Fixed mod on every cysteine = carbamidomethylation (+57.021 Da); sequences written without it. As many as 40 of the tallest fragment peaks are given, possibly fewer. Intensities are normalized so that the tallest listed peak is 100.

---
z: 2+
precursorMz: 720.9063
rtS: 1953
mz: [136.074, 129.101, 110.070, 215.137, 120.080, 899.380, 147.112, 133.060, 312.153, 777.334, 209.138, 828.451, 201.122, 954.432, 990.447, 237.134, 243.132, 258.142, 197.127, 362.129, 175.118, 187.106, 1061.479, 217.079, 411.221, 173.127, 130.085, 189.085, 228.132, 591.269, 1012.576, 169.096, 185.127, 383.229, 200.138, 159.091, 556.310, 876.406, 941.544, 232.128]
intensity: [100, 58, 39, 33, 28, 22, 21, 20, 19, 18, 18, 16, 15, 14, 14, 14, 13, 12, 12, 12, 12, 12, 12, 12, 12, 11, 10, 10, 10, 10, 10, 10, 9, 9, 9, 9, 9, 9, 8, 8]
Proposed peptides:
- EISVAIGKSPVQVN - almost certain
Calculated mass: 1439.7984 Da
Matched intensity: 23%
Bonds covered: 7 of 13
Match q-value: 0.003
Measured neutral mass: 1439.798 Da
Termini: one end was not made by the enzyme
Order not fixed by the main ion series: E1-I2, S3-V4, G7-S9, P10-Q12
Ions assigned: 133.06 y1, 215.14 a2, 232.13 y2, 243.13 b2, 258.14 int SVA, 312.15 b3-H2O, 411.22 b4-H2O, 556.31 y5, 828.45 y8, 941.54 y9, 1012.58 y10

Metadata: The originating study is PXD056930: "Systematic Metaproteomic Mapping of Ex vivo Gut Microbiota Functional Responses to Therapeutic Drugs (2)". Recorded for this sample: organism: human gut metagenome; material: feces (ex vivo cultured gut microbiota). The digesting enzyme was trypsin. For these measurements the instrument was Orbitrap Exploris 480 and fragmentation was done by HCD.